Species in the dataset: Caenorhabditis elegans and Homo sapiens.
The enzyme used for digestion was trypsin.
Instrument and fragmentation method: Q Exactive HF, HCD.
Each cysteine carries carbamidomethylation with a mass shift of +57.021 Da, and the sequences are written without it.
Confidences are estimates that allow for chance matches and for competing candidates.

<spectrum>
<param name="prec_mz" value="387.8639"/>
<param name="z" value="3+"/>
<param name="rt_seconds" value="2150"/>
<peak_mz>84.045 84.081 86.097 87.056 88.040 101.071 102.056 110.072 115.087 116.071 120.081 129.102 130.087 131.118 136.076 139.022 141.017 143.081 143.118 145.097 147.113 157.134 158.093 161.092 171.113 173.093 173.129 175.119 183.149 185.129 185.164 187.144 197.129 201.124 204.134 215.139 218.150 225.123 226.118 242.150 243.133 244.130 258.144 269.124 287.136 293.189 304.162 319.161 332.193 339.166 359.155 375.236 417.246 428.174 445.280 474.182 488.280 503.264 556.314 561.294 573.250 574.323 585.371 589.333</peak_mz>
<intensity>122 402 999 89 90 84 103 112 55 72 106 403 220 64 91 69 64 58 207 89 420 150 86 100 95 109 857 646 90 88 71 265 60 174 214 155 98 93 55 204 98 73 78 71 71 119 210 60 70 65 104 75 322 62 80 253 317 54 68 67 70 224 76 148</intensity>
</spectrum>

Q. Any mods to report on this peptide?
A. The answer is no.

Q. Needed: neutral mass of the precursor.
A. Computed: 1160.570 Da. Method: (m/z − 1.00728) × 3.

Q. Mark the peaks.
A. 175.12 y1 | 304.16 y2 | 417.25 y3 | 488.28 y4 | 589.33 y5 | 244.13 b2 | 359.16 b3 | 474.18 b4 | 573.25 b5 | 158.09 y1-NH3 | 287.14 y2-NH3 | 226.12 b2-H2O | 84.05 imm. E-H2O | 84.08 imm. K-NH3 | 86.10 imm. L/I | 88.04 imm. D | 102.06 imm. E

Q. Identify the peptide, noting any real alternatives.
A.
- KDDDVTALER 99%

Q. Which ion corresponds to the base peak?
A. The ion imm. L/I gives the peak at m/z 86.097; it corresponds to the immonium ion of leucine or isoleucine.

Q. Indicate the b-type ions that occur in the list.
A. b2, b3, b4 and b5.